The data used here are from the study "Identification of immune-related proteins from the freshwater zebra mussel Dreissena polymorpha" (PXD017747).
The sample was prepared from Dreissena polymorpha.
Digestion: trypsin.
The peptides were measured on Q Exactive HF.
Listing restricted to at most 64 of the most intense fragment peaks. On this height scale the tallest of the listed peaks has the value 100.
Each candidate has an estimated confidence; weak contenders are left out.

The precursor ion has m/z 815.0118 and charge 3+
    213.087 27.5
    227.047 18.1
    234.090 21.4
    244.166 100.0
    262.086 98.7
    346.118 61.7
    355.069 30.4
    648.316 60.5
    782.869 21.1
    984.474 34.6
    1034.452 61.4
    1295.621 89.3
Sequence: TC[Carbamidomethyl]NAC[Carbamidomethyl]ANSGPDPDVNC[Carbamidomethyl]SNKHPK
P(correct): 90%
Modified residues: carbamidomethylation on C2, carbamidomethylation on C5 and carbamidomethylation on C16 | Error: +1.0 ppm | Backbone bonds with an ion: 6 of 21 | Order not fixed by the main ion series: T1-C2, A4-S8, G9-D11, P12-V14, N15-H20, P21-K22
Peak identities: 213.087 -> int(PD), 234.090 -> a2, 244.166 -> y2, 262.086 -> b2, 346.118 -> int(C[Carbamidomethyl]NA), 648.316 -> y11^2, 782.869 -> y14^2, 984.474 -> y8, 1034.452 -> y19^2, 1295.621 -> y11